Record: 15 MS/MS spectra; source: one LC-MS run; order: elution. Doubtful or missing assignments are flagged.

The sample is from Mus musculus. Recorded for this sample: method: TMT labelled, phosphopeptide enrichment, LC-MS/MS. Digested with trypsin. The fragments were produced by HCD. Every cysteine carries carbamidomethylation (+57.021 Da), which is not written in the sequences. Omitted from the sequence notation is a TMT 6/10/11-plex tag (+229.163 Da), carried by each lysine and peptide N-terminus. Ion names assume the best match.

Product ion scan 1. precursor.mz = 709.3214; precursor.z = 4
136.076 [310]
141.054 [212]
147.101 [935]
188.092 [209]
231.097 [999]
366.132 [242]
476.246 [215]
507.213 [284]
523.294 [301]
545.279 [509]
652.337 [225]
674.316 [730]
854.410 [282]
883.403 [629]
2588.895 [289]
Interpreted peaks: 136.076 imm. Y | 231.097 int ET | 476.246 y4 | 523.294 y7++ | 545.279 b3 | 652.337 y9++ | 674.316 b4 | 854.410 b6-H2O | 883.403 y13-H3PO4++
Peptide call: EGEEPTVYS[+79.9663]DDEEPKDETAR
Chance of being right: 0.85
Competing matches: something unlisted [0.15]
Mods: phosphorylation on S9; Mass error: -0.7 ppm; Order not shown by the fragments: E1-E3, P5-D11, P14-D16, E17-R20

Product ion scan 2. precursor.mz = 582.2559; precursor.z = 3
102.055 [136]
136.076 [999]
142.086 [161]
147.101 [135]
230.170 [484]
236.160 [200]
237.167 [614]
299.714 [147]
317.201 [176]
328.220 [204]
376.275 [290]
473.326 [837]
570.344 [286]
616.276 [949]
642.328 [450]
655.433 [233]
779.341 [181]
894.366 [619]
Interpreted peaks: 136.076 imm. Y | 230.170 whole tag | 237.167 y2++ | 317.201 b1 | 328.220 y4-H3PO4++ | 376.275 y1 | 473.326 y2 | 616.276 b4-H3PO4 | 655.433 y4-H3PO4 | 779.341 b5-H3PO4 | 894.366 b6-H3PO4
Peptide call: SDS[+79.9663]DYDLS[+79.9663]PK
Chance of being right: 0.95
Mods: phosphorylation on S3 and phosphorylation on S8; Mass error: +2.7 ppm; Order not shown by the fragments: D2-S8

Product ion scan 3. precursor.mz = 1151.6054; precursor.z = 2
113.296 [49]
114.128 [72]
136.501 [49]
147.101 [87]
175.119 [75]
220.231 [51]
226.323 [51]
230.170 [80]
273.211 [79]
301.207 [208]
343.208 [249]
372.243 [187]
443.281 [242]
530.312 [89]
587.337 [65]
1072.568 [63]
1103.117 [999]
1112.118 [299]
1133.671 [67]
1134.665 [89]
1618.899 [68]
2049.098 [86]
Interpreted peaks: 175.119 y1 | 230.170 whole tag | 273.211 a1 | 301.207 b1 | 343.208 y3 | 372.243 b2 | 443.281 b3 | 530.312 b4 | 587.337 b5 | 1133.671 y11-H3PO4 | 1134.665 y11-H3PO4 isotope
Peptide call: AAASGPASASAPAAEILLT[+79.9663]PAR
Chance of being right: 0.75
Competing matches: AAASGPAS[+79.9663]ASAPAAEILLTPAR [0.05]; AAASGPASAS[+79.9663]APAAEILLTPAR [0.05]

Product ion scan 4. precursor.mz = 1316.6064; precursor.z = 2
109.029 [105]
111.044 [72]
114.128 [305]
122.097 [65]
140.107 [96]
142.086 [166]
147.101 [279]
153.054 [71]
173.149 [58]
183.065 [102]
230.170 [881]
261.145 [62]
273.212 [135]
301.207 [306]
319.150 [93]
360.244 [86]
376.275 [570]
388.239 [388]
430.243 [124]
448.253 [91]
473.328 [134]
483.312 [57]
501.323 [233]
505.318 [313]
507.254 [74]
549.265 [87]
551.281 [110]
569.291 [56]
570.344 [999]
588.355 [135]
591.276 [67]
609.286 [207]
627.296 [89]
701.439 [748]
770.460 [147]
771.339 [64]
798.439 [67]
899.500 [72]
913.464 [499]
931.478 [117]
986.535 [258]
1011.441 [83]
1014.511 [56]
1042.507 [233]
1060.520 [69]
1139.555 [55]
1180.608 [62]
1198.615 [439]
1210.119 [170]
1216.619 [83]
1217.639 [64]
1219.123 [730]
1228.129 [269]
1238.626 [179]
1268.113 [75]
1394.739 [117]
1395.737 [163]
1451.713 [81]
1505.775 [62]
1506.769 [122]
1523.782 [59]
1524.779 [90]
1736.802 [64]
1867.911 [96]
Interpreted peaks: 230.170 whole tag | 273.212 a1 | 301.207 b1 | 360.244 a2 | 376.275 y1 | 388.239 b2 | 473.328 a3 | 483.312 b3-H2O | 501.323 b3 | 505.318 y2 | 570.344 b4-H3PO4 | 701.439 y4 | 770.460 y5-H3PO4 | 798.439 b6-H3PO4 | 899.500 y6-H3PO4 | 913.464 b7-H3PO4 | 986.535 y7-H3PO4 | 1011.441 b7 | 1042.507 b8-H3PO4 | 1139.555 b9-H3PO4 | 1198.615 y9-H3PO4 | 1238.626 b10-H3PO4 | 1394.739 y11-H3PO4 | 1395.737 y11-H3PO4 isotope | 1523.782 y12-H3PO4 | 1524.779 y12-H3PO4 isotope
Peptide call: ASLS[+79.9663]PMDEPVPDSES[+79.9663]PVEK
Chance of being right: 0.98
Mods: phosphorylation on S4 and phosphorylation on S15; Mass error: +5.6 ppm; Order not shown by the fragments: S4-D7, E8-S15, P16-V17

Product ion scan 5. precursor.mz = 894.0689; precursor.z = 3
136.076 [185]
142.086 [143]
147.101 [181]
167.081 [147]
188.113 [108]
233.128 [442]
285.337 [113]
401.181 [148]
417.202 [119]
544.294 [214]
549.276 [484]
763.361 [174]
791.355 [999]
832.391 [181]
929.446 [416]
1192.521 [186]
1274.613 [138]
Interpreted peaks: 136.076 imm. Y | 544.294 b3 | 549.276 y4 | 763.361 a5 | 791.355 b5 | 832.391 y7 | 929.446 y8 | 1192.521 b9-NH3 | 1274.613 y11-H3PO4
Peptide call: QADSCPYGTVYLS[+79.9663]PPADTSWR
Chance of being right: 0.85
Competing matches: something unlisted [0.15]
Mods: phosphorylation on S13; Mass error: -1.1 ppm; Order not shown by the fragments: Q1-D3, S4-C5, P6-S13, P15-D17, T18-R21

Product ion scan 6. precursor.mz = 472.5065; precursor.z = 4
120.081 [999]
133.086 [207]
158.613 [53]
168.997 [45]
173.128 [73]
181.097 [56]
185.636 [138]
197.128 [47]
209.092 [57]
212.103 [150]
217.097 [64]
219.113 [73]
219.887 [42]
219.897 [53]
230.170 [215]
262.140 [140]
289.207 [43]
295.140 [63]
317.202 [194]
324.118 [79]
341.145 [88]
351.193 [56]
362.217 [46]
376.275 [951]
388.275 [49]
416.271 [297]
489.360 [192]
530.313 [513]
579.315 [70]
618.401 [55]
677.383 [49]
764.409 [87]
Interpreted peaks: 120.081 imm. F | 212.103 int PN | 230.170 whole tag | 289.207 a1 | 317.202 b1 | 341.145 int PNE | 376.275 y1 | 388.275 a2 | 416.271 b2 | 489.360 y2 | 530.313 b3 | 618.401 y3 | 677.383 b4 | 764.409 b5
Peptide call: SVNFSLT[+79.9663]PNEIK
Chance of being right: 0.95
Mods: phosphorylation on T7; Mass error: +0.7 ppm; Order not shown by the fragments: L6-N9

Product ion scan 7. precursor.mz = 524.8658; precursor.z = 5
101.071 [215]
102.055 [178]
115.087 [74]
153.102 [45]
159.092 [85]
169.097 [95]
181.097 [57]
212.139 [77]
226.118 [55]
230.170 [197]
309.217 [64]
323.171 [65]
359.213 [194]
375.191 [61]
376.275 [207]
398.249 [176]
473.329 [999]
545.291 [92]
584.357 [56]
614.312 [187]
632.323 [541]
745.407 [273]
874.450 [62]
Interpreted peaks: 101.071 imm. Q | 102.055 imm. E | 159.092 imm. W | 169.097 int PA | 226.118 int PQ | 230.170 whole tag | 323.171 int PPQ | 359.213 b1 | 376.275 y1 | 398.249 y5++ | 473.329 y2 | 545.291 b2 | 584.357 y3-NH3 | 614.312 b3-H2O | 632.323 b3 | 745.407 b4 | 874.450 b5
Peptide call: EWSLESS[+79.9663]PAQNWTPPQPK
Chance of being right: 0.50
Competing matches: EWSLESSPAQNWT[+79.9663]PPQPK [0.25]; EWSLES[+79.9663]SPAQNWTPPQPK [0.10]

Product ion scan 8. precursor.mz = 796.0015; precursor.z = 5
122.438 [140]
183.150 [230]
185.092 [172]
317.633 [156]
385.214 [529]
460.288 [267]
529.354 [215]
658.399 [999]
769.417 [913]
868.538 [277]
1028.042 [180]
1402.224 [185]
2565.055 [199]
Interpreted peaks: 185.092 int SP | 385.214 y7++ | 460.288 y4 | 529.354 b3 | 658.399 b4 | 769.417 y7 | 868.538 b6 | 1028.042 b17-H3PO4++
Peptide call: SVIEPLPVT[+79.9663]PTRDVATS[+79.9663]PISPTENNTTPPDALTR
Chance of being right: 0.25
Competing matches: something unlisted [0.75]

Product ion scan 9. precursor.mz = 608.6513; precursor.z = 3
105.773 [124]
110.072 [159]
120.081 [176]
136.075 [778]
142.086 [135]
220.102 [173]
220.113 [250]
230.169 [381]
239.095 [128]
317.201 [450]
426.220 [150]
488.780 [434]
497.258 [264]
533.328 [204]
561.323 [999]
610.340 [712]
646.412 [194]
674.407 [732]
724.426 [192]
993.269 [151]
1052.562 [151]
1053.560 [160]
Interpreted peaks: 110.072 imm. H | 120.081 imm. F | 136.075 imm. Y | 230.169 whole tag | 317.201 b1 | 426.220 y3 | 497.258 y4 | 533.328 a3 | 561.323 b3 | 610.340 y5 | 646.412 a4 | 674.407 b4 | 1052.562 y9-H3PO4 | 1053.560 y9-H3PO4 isotope
Peptide call: SPFIYS[+79.9663]PIIAHNR
Chance of being right: 0.95
Mods: phosphorylation on S6; Mass error: -0.7 ppm; Order not shown by the fragments: P2-F3, Y5-I8, H11-R13

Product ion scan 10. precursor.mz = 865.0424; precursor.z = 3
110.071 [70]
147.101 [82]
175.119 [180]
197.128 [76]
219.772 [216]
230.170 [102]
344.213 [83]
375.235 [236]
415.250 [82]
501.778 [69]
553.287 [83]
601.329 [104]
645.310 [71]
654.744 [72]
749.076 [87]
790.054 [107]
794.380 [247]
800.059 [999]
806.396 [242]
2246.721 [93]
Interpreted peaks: 175.119 y1 | 230.170 whole tag | 344.213 b1 | 375.235 y3 | 415.250 b2 | 601.329 b3
Peptide call: NAWLS[+79.9663]PNDS[+79.9663]DRELESDLSR
Chance of being right: 0.45
Competing matches: NAWLS[+79.9663]PNDSDRELES[+79.9663]DLSR [0.35]; NAWLSPNDS[+79.9663]DRELES[+79.9663]DLSR [0.05]

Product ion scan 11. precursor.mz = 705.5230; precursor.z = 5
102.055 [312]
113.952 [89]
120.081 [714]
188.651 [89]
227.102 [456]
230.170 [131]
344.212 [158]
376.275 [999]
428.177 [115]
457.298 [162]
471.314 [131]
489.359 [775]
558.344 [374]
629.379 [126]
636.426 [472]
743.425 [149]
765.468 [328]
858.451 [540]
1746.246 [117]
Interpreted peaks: 102.055 imm. E | 120.081 imm. F | 227.102 int PE | 230.170 whole tag | 344.212 b1 | 376.275 y1 | 457.298 b2 | 489.359 y2 | 558.344 b3 | 629.379 b4 | 636.426 y3 | 743.425 b5 | 765.468 y4 | 858.451 b6
Peptide call: NLTANDPS[+79.9663]QDYVASDCEEDPEVEFLK
Chance of being right: 0.50
Competing matches: NLTANDPSQDYVAS[+79.9663]DCEEDPEVEFLK [0.35]; NLTANDPSQDY[+79.9663]VASDCEEDPEVEFLK [0.05]

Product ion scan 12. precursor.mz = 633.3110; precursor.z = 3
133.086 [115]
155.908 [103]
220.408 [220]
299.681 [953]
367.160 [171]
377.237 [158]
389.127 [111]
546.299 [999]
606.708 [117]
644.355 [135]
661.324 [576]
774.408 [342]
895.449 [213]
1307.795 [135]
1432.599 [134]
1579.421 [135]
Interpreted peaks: 367.160 int PPGD | 377.237 b1 | 546.299 y6 | 644.355 b4-H3PO4 | 661.324 y7 | 774.408 y8
Peptide call: FST[+79.9663]PPGDLLDGGLSGR
Chance of being right: 0.75
Competing matches: FS[+79.9663]TPPGDLLDGGLSGR [0.15]

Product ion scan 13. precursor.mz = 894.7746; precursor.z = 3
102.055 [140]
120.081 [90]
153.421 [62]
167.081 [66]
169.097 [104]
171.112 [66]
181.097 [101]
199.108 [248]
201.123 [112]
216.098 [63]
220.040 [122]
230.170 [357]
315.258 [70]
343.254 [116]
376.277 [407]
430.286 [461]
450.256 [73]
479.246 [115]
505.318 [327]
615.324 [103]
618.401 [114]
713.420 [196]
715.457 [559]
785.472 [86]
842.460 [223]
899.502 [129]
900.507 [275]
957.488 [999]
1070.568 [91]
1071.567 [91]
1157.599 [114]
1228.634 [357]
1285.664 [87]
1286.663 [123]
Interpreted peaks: 102.055 imm. E | 169.097 int AP | 171.112 int PT-CO | 181.097 int PT-H2O | 199.108 int PT | 201.123 int LS | 216.098 int SQ | 230.170 whole tag | 315.258 a1 | 343.254 b1 | 376.277 y1 | 430.286 b2 | 450.256 y6-H3PO4++ | 505.318 y2 | 618.401 y3 | 713.420 b4 | 715.457 y4 | 842.460 b5 | 899.502 y6-H3PO4 | 957.488 b6 | 1070.568 b7 | 1071.567 b7 isotope | 1157.599 b8 | 1228.634 y9-H3PO4 | 1285.664 b9 | 1286.663 b9 isotope
Peptide call: LSPWEDLSQAPTMDS[+79.9663]PLEK
Chance of being right: 0.98
Mods: phosphorylation on S15; Mass error: -1.7 ppm; Order not shown by the fragments: P3-W4, A10-S15

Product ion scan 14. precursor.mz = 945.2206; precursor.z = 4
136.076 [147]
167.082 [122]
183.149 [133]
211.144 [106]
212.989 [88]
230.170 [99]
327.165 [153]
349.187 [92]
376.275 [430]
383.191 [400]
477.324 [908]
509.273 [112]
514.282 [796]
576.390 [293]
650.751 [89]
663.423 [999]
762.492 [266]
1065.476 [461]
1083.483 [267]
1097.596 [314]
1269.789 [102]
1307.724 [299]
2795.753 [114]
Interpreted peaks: 136.076 imm. Y | 183.149 int PL-CO | 211.144 int PL | 230.170 whole tag | 327.165 int PSAA | 376.275 y1 | 383.191 int PLGD | 477.324 y2 | 514.282 b3-H3PO4 | 576.390 y3 | 663.423 y4 | 762.492 y5 | 1065.476 b8-H2O | 1083.483 b8 | 1097.596 y8
Peptide call: SNT[+79.9663]PTSSVPSAAVT[+79.9663]PLNESLQPLGDYVSVTK
Chance of being right: 0.30
Competing matches: SNT[+79.9663]PTSSVPSAAVTPLNES[+79.9663]LQPLGDYVSVTK [0.10]; SNT[+79.9663]PTSS[+79.9663]VPSAAVTPLNESLQPLGDYVSVTK [0.10]; SNT[+79.9663]PTSSVPS[+79.9663]AAVTPLNESLQPLGDYVSVTK [0.10]; something unlisted [0.40]

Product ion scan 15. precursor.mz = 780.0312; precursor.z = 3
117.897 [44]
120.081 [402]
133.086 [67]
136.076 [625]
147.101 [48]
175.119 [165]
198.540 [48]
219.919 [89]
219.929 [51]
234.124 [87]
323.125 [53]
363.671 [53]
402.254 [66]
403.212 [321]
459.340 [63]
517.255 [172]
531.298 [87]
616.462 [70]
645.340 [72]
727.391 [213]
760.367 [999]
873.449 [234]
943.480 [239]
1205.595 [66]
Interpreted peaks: 120.081 imm. F | 136.076 imm. Y | 175.119 y1 | 402.254 b2 | 403.212 y3 | 517.255 y4 | 531.298 b3 | 645.340 b4 | 727.391 y6 | 760.367 b5 | 873.449 b6 | 943.480 y8-H3PO4
Peptide call: ATENDIYNFFS[+79.9663]PLNPMR
Chance of being right: 0.98
Mods: phosphorylation on S11; Mass error: +0.6 ppm; Order not shown by the fragments: A1-T2, Y7-S11, P12-L13, P15-M16